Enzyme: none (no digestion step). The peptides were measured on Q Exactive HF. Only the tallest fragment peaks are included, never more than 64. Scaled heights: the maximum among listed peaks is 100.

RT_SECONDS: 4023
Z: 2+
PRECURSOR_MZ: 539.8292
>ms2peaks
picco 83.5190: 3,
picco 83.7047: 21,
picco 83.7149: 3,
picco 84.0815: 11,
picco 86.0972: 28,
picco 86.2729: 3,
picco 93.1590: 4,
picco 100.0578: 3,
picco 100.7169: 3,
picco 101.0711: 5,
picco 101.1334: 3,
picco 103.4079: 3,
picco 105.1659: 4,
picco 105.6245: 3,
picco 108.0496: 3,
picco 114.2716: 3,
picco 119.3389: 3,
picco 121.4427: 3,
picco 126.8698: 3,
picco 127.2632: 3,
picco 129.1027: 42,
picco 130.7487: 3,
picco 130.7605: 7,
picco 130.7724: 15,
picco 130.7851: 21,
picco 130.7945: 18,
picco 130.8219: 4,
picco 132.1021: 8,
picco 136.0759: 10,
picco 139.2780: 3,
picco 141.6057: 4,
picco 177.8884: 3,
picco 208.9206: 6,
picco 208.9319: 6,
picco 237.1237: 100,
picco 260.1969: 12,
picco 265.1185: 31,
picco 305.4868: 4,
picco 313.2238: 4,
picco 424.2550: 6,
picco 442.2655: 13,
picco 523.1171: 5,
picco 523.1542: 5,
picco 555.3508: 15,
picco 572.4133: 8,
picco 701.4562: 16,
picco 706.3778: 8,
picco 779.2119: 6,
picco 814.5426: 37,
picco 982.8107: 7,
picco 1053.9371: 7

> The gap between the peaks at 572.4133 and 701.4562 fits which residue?
The peaks are 129.0429 apart, matching glutamate (E) with residue mass 129.0426.

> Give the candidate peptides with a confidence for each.
TYLEKAIKI
Confidence in the match: firm
Also possible: none found

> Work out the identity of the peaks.
237.1237 a(2), 814.5426 y(7), 265.1185 b(2), 86.0972 Imm-L/I, 701.4562 y(6), 442.2655 int LEKA, 260.1969 y(2), 84.0815 Imm-K-NH3, 136.0759 Imm-Y, 706.3778 b(6), 132.1021 y(1), 572.4133 y(5), 313.2238 int KAI

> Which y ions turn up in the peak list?
y1, y2, y5, y6 and y7.

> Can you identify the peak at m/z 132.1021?
The peak at m/z 132.1021 belongs to y(1), i.e. the last residue (I), charge 1+.

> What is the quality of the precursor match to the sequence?
The error is +0.4 ppm, given a calculated m/z of 539.8290.